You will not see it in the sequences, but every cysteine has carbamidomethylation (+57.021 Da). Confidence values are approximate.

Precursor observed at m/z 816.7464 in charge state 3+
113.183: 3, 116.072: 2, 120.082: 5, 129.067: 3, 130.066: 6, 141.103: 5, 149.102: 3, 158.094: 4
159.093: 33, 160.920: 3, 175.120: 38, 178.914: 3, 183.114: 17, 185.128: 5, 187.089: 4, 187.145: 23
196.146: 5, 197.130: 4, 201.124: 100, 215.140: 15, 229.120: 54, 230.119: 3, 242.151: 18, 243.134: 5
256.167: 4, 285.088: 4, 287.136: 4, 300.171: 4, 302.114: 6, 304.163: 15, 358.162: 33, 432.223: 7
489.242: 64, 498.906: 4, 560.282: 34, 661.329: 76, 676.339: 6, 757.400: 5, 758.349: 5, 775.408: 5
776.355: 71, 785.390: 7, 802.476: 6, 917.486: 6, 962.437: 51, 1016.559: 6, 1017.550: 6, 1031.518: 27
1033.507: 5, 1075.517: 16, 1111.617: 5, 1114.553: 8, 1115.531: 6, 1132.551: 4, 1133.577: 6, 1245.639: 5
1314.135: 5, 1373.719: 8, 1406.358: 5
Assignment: DLEVDGRFVTLQIWDTAGQER
Confidence: 0.99
Runners-up: none
PTMs: none; Chemical formula: C107H166N30O36; Calculated monoisotopic mass: 2447.2081 Da; Intensity explained: 84%; Backbone bonds with an ion: 14 of 20; Species: Homo sapiens; Order not fixed by the main ion series: D1-L2, V4-R7, F8-V9, T10-L11
Marked peaks:
113.183: 3 (?), 116.072: 2 (?), 120.082: 5 (F immonium), 129.067: 3 (int. AG), 130.066: 6 (?), 141.103: 5 (?), 149.102: 3 (?), 158.094: 4 (y1-NH3)
159.093: 33 (W immonium), 160.920: 3 (?), 175.120: 38 (y1), 178.914: 3 (?), 183.114: 17 (?), 185.128: 5 (?), 187.089: 4 (?), 187.145: 23 (int. TL-CO)
196.146: 5 (?), 197.130: 4 (int. TL-H2O), 201.124: 100 (a2), 215.140: 15 (int. TL), 229.120: 54 (b2), 230.119: 3 (?), 242.151: 18 (int. LQ), 243.134: 5 (int. LE)
256.167: 4 (?), 285.088: 4 (?), 287.136: 4 (y2-NH3), 300.171: 4 (int. IW), 302.114: 6 (int. WD), 304.163: 15 (y2), 358.162: 33 (b3), 432.223: 7 (y3)
489.242: 64 (y4), 498.906: 4 (?), 560.282: 34 (y5), 661.329: 76 (y6), 676.339: 6 (?), 757.400: 5 (?), 758.349: 5 (y7-H2O), 775.408: 5 (?)
776.355: 71 (y7), 785.390: 7 (b7), 802.476: 6 (?), 917.486: 6 (?), 962.437: 51 (y8), 1016.559: 6 (?), 1017.550: 6 (?), 1031.518: 27 (b9)
1033.507: 5 (?), 1075.517: 16 (y9), 1111.617: 5 (?), 1114.553: 8 (b10-H2O), 1115.531: 6 (b10-NH3), 1132.551: 4 (?), 1133.577: 6 (?), 1245.639: 5 (b11)
1314.135: 5 (?), 1373.719: 8 (b12), 1406.358: 5 (?)

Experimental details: Taxon: Homo sapiens. The peptides come from proteins digested with trypsin. Which fragmentation method? HCD.